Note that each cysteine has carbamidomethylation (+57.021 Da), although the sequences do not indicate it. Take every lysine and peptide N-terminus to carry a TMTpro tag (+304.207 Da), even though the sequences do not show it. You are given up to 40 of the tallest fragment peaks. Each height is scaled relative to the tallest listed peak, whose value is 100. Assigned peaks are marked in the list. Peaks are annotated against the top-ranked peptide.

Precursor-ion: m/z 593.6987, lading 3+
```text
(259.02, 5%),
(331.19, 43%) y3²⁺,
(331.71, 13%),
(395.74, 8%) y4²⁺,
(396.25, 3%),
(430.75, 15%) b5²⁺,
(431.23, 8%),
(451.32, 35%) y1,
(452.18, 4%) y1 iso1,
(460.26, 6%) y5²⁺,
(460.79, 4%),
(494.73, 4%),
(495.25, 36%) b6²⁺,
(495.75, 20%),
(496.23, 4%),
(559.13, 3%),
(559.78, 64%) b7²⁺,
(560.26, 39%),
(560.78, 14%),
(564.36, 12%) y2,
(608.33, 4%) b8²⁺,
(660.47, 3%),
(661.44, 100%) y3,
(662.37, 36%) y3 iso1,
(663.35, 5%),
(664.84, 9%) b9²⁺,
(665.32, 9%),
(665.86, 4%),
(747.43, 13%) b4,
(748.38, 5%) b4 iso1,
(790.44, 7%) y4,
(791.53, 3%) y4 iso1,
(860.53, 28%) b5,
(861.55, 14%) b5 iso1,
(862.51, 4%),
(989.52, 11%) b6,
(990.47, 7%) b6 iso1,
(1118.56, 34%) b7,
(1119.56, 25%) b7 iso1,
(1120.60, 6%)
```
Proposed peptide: TVELIEEPIK, probability 0.99
Molecular formula: C69[13C]14H141N13[15N]4O24
Monoisotopic mass: 1778.0686 Da
Precursor error: +3.2 ppm
Explained intensity: 78%
Backbone bonds with an ion: 6 of 9
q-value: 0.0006
Observed mass: 1778.074 Da
Order not shown by the fragments: T1-L4

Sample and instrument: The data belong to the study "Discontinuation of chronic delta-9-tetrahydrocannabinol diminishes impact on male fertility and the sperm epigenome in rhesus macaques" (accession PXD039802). The sample comes from Macaca mulatta. Sample conditions: run type: fraction series; material: seminal fluid; mixed conditions: pre-THC, moderate THC, heavy THC and post-discontinuation samples plus pooled reference. The peptides result from digestion with trypsin. The spectra were recorded on Orbitrap Fusion. MS2 resolution: low (0.5 m/z tolerance).